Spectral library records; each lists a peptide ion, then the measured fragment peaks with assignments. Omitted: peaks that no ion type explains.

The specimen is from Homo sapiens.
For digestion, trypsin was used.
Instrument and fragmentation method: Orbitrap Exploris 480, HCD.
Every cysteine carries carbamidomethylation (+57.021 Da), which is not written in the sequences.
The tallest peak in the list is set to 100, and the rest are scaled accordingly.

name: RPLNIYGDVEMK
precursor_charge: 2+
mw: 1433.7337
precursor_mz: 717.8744
mass_to_charge: [929.489, 1157.601, 278.155, 147.114, 129.103, 1028.556, 1129.598, 469.227, 130.087, 1288.641, 389.188, 506.265, 594.376, 912.466, 465.246, 136.077, 407.198, 481.288, 757.432]
y: [100.0, 78.9, 66.5, 40.6, 35.7, 25.0, 24.0, 22.1, 20.3, 18.4, 18.3, 18.0, 13.6, 13.3, 12.6, 9.9, 9.4, 7.6, 7.4]
ann: ["b8", "b10", "y2", "y1", "y1-18", "b9", "a10", "y8-17^2+", "y1-17", "b11", "y3-18", "y4", "b5", "b8-17", "b8^2+", "imm. Y", "y3", "b4", "b6"]
Conf.: confident

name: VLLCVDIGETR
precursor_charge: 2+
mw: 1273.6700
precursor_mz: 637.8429
mass_to_charge: [949.440, 185.166, 789.417, 213.160, 690.344, 1062.533, 175.120, 575.320, 462.236, 486.269]
y: [100.0, 83.0, 74.0, 73.0, 72.4, 65.2, 58.7, 43.4, 26.1, 24.8]
ann: ["y8", "a2", "y7", "b2", "y6", "y9", "y1", "y5", "y4", "b4"]
Conf.: confident